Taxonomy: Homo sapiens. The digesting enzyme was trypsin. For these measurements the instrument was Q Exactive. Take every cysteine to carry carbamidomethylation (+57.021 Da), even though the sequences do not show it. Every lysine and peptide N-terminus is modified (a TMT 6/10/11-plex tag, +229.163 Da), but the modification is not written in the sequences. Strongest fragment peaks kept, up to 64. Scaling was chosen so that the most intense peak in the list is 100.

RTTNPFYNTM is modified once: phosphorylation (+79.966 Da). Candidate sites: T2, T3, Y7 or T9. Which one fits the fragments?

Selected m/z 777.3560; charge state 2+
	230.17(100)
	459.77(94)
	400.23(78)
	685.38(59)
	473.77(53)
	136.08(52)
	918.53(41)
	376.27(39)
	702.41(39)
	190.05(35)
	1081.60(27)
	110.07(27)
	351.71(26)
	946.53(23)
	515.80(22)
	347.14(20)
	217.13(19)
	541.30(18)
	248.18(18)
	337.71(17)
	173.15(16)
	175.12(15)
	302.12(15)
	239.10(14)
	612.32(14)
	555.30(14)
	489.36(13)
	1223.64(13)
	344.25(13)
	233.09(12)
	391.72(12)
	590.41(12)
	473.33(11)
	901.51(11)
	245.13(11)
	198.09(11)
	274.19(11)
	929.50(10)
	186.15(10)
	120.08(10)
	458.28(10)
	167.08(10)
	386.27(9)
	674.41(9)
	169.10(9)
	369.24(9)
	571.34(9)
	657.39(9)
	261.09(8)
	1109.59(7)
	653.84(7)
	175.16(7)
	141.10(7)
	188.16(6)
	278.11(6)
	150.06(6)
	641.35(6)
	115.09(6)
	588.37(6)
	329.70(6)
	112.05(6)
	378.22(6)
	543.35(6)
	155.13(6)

Modified at T9: RTTNPFYNT[Phospho]M. The ions b7++ at 555.30, b8++ at 612.32 and b8 at 1223.64 fit T9 and not Y7. Localization to T9 is in line with b5++ at 400.23, b6++ at 473.77 and b4 at 702.41; localization to T3 is not. Placement on T9 fits b5++ at 400.23, b6++ at 473.77 and b4 at 702.41; placement on T2 does not.

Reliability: 0.99
Matched peaks: {"y1": 150.06, "b1": 386.27, "b3": 588.37, "b4": 702.41, "b5++": 400.23, "b6": 946.53, "b6++": 473.77, "b7": 1109.59, "b7++": 555.30, "b8": 1223.64, "b8++": 612.32, "y2-H3PO4": 233.09, "y3-H3PO4": 347.14, "b3-NH3": 571.34, "b4-NH3": 685.38, "b5-NH3++": 391.72, "b6-NH3": 929.50, "b9-H3PO4++": 653.84, "a4": 674.41, "a6": 918.53, "a7": 1081.60, "immonium F": 120.08, "immonium Y": 136.08, "tag ion": 230.17}